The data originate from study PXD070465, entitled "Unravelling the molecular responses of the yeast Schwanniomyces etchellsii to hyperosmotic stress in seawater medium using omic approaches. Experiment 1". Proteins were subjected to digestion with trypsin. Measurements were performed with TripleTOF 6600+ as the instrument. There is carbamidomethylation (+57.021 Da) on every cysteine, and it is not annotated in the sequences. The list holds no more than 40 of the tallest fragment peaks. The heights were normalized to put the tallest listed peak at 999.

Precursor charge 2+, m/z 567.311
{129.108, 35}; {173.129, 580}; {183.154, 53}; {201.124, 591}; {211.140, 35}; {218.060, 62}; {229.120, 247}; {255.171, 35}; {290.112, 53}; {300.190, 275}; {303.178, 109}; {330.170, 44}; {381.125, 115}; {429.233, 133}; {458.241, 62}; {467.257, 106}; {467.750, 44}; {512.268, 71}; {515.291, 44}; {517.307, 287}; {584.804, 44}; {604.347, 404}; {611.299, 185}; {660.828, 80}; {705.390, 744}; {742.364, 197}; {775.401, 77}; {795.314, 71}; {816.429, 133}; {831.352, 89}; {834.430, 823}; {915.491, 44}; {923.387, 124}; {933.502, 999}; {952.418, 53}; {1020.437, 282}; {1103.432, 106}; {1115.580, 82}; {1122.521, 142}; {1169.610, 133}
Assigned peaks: y5 517.307, y6 +S 604.347, y7 +T 705.390, y8 +E 834.430, y9 +V 933.502, y9(2+) 467.257, b2 +SI 201.124, b3 +V 300.190, b4 +E 429.233, y8-18 816.429, y9-18 915.491, y9-18(2+) 458.241, y10-17(2+) 515.291, b5-18 512.268, a2 173.129, int VE 229.120
Match: SIVETSGATIR
Chance of being right: 99%
Competing matches: -
Modifications: none | Calculated mass: 1132.6088 Da | Precursor neutral mass: 1132.607 Da | Residues whose order the peaks leave open: S1-I2, G7-R11